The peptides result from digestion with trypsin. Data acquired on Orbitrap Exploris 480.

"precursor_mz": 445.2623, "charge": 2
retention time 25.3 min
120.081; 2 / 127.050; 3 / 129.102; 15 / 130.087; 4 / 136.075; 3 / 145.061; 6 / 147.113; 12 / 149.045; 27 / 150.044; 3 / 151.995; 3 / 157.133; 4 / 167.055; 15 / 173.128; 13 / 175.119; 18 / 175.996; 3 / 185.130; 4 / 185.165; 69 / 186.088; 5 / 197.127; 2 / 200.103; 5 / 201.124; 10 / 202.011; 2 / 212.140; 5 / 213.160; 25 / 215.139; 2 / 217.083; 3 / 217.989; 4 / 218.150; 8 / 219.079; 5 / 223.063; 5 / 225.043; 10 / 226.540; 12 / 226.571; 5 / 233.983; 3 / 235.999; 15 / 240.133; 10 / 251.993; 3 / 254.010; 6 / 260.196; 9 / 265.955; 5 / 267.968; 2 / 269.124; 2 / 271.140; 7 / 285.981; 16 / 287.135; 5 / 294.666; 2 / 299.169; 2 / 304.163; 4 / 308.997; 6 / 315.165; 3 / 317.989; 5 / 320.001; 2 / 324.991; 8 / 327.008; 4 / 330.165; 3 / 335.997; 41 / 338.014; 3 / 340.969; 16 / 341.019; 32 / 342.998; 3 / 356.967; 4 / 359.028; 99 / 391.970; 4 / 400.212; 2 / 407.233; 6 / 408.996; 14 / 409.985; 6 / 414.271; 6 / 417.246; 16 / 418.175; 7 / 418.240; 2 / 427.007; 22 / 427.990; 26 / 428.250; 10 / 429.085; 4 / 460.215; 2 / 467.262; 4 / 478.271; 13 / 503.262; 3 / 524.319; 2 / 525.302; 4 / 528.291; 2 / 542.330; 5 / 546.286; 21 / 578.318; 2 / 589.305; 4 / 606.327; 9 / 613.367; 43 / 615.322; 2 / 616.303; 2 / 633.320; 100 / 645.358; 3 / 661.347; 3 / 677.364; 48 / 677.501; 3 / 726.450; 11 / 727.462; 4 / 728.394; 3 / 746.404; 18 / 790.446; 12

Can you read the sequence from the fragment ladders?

In neutral form, the 2+ precursor at m/z 445.2623 has a mass of 888.510 Da.

Take water plus a proton (19.018) as the start and read the y series from the C-terminus:
y1 147.113: +128.095 = K
y2 260.196: +113.083 = L/I
y3 407.233: +147.037 = M(+15.99)
y4 478.271: +71.038 = A
y5 606.327: +128.056 = Q
y6 677.364: +71.037 = A
y7 790.446: +113.082 = L/I
The last y ion falls 99.07 short of MH+, which corresponds to V

The sequence assigned to this spectrum is VLAQAM[+15.9949]IK, and its computed mass is 888.510 Da. Note that the steps do not separate L from I.

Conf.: very strong
Labelled peaks:
a2: 185.165
y6: 677.364
y6-CH4SO: 613.367
b2: 213.160
y1-H2O: 129.102
y4: 478.271
y1: 147.113
y7: 790.446
y7-CH4SO: 726.450
y5: 606.327
y2: 260.196
y4-CH4SO: 414.271
y3: 407.233
y5-CH4SO: 542.330
y5-NH3: 589.305
y1-NH3: 130.087